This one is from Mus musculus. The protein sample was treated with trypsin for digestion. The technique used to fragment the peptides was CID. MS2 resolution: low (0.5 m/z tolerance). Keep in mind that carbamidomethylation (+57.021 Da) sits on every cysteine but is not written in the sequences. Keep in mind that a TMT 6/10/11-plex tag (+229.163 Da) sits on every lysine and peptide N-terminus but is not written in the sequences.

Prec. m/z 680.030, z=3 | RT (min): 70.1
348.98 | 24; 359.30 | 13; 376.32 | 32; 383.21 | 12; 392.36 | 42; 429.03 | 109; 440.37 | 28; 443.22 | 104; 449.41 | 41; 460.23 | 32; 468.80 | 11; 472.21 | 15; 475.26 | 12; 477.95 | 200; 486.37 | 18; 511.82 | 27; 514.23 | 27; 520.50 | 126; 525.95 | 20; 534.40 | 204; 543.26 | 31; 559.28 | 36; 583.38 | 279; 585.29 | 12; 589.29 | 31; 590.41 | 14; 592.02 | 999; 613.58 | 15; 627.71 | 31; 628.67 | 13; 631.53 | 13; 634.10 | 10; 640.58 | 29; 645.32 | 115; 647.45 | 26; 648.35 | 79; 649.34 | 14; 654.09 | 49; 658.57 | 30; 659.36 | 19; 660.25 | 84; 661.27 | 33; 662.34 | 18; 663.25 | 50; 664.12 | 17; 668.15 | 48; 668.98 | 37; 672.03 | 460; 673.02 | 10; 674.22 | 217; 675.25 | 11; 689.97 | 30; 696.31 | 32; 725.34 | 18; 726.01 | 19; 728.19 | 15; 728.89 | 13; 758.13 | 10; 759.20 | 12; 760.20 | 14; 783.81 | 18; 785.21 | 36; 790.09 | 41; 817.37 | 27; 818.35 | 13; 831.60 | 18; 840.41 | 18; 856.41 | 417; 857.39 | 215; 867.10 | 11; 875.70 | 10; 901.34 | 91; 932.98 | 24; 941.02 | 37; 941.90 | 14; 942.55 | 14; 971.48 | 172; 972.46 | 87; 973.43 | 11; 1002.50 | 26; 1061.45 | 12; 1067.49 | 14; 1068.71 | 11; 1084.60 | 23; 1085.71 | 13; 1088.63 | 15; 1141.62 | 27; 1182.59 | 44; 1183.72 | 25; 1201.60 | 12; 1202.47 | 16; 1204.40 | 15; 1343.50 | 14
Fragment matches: 460.23 [y4]; 589.29 [y5 +E]; 660.25 [y6 +A]; 856.41 [y8 +PV]; 429.03 [y8++]; 971.48 [y9 +D]; 1084.60 [y10 +L]; 1141.62 [y11 +G]; 672.03 [y13++ +SN]; 696.31 [b4]; 392.36 [b5++ +S]; 449.41 [b6++ +N]; 534.40 [b8++ +GL]; 1182.59 [b9 +D]; 592.02 [b9++]; 640.58 [b10++ +P]; 689.97 [b11++ +V]; 790.09 [b13++ +AE]; 443.22 [y4-NH3]; 477.95 [b7++ or y9-NH3++]; 674.22 [p-H2O+++]; 590.41 [y5 13C]; 661.27 [y6 13C]; 857.39 [y8 13C]; 972.46 [y9 13C]; 1085.71 [y10 13C]; 1183.72 [b9 13C]
What it could be: {"ESHLSNGLDPVAETAIR": 0.99}
PTMs: only the fixed ones
Elemental formula: C84[13C]4H145N24[15N]O30
Share of listed intensity explained: 66%
Precursor neutral mass: 2037.068 Da